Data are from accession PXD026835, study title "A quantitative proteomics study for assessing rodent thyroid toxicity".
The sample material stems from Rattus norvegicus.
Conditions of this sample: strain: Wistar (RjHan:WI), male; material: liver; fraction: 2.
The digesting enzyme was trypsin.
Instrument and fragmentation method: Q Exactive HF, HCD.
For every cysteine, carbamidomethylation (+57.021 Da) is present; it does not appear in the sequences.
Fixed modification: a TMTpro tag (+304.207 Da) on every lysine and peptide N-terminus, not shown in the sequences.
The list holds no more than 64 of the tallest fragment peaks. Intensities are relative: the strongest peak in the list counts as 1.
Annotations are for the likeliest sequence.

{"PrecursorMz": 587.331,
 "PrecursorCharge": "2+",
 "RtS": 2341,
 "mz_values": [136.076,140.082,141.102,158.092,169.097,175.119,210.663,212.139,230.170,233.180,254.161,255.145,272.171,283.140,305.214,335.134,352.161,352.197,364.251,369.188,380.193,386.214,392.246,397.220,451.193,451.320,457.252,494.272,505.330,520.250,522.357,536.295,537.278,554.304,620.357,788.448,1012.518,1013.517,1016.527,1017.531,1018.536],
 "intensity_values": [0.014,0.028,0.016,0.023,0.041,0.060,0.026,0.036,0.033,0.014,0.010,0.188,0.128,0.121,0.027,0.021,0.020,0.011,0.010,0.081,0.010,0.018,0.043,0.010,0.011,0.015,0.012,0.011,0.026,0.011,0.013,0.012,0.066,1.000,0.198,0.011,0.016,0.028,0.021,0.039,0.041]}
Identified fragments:
175.119 y1
272.171 y2
386.214 y3
457.252 y4
554.304 y5
392.246 b1
505.330 b2
620.357 b3
788.448 b5
158.092 y1-NH3
254.161 y2-H2O
255.145 y2-NH3
369.188 y3-NH3
537.278 y5-NH3
364.251 a1
141.102 PA-CO internal
169.097 PA internal
283.140 PAN internal
380.193 PANP internal
305.214 intact tag
Candidates:
1) SLDPANPR 99%
Monoisotopic mass: 1172.6474 Da
Source protein: Cytochrome P450 2C23 (Cyp2c23, P24470)
Location: 258-265
Observed mass: 1172.647 Da